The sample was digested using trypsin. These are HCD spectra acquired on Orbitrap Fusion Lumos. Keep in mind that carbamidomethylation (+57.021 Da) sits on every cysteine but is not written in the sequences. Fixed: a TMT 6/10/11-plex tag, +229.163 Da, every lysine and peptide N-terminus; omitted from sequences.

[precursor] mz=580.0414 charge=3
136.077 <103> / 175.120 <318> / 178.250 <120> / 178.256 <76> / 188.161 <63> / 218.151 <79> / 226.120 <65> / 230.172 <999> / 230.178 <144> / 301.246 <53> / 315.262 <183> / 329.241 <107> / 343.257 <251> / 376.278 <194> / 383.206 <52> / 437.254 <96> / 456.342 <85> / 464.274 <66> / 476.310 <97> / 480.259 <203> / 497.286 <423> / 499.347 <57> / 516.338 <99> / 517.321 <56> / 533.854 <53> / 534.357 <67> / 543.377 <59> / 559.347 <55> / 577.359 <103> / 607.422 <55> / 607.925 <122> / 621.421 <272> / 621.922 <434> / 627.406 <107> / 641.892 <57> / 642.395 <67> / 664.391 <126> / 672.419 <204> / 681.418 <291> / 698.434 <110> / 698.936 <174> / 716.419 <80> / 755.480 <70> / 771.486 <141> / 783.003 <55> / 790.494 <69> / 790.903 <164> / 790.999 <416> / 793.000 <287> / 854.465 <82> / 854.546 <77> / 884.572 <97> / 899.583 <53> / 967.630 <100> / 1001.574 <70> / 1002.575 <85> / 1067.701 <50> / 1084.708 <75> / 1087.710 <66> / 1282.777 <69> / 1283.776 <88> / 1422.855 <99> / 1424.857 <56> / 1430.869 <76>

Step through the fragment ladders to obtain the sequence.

The precursor is at m/z 580.0414, its charge is 3+, and its neutral mass is 1737.102 Da.

y-ion ladder, read starting at the C-terminus, from H2O plus a proton (19.018):
y1 175.120: +156.102 = R
y ion 497.286: +322.166 = an unassigned stretch
y ion 854.546: +357.260 = K(+229.16)
y ion 967.630: +113.084 = L/I
y ion 1282.777: +315.147 = an unassigned stretch
Delta mass, final y ion to intact peptide (MH+): 455.33 = maybe L/I + L/I, after taking off the terminal +229.16

b series, N-terminal end first, starting from the mass of a proton (1.007):
b1 343.257: +342.250 = L/I with the terminal +229.16
b2 456.342: +113.085 = L/I
b3 543.377: +87.035 = S
b4 672.419: +129.042 = E
b5 771.486: +99.067 = V
b6 884.572: +113.086 = L/I

Putting the steps together: LLSEVLK<322.166>R. This is not a full sequence. L = Leu or Ile.

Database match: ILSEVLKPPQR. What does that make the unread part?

PPQ accounts for the 322.166 gap (calc. 322.164).
Its calculated mass is 1737.092 Da, and the precursor gives 1737.102.

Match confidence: 99%
Identified fragments:
175.120  y1
230.172  intact tag
315.262  a1
343.257  b1
383.206  y3-NH3
456.342  b2
480.259  y4-NH3
497.286  y4
533.854  y7²⁺
534.357  y7²⁺ isotope
543.377  b3
621.421  b7²⁺
641.892  y9²⁺
642.395  y9²⁺ isotope
672.419  b4
698.434  y10²⁺
698.936  y10²⁺ isotope
771.486  b5
854.546  y5
884.572  b6
967.630  y6
1282.777  y9
1283.776  y9 isotope